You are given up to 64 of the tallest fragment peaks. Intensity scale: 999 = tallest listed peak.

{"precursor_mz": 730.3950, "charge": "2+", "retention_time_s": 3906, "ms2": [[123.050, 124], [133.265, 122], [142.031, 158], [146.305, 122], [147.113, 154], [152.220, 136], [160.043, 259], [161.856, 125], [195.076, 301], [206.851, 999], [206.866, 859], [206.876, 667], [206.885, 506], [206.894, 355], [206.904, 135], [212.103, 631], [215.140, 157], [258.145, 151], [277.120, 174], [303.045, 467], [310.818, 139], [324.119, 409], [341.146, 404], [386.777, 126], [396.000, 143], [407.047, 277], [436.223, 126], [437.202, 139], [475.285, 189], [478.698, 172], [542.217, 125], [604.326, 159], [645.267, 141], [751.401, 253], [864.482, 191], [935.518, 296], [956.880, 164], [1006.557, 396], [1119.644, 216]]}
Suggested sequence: NPELAAIFESIQK
Confidence: 0.50
Runners-up: NPELAALFESIQK - 0.50
Fragment annotation (top candidate):
* 147.113 = y1
* 195.076 = b2-NH3
* 212.103 = b2
* 258.145 = y2-NH3
* 324.119 = b3-NH3
* 341.146 = b3
* 436.223 = b4-H2O
* 437.202 = b4-NH3
* 475.285 = y4
* 604.326 = y5
* 751.401 = y6
* 864.482 = y7
* 935.518 = y8
* 1006.557 = y9
* 1119.644 = y10

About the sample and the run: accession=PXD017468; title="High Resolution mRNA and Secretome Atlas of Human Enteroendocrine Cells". The sample material stems from Homo sapiens. The sample: material: organoid conditioned medium; treatment: forskolin; dose: 10 µM; time: 24 h secretion after 5 days differentiation; extract: 10 kDa filtrate, endogenous peptides. Proteolysis: trypsin. The instrument was Q Exactive HF, and the fragmentation method was HCD.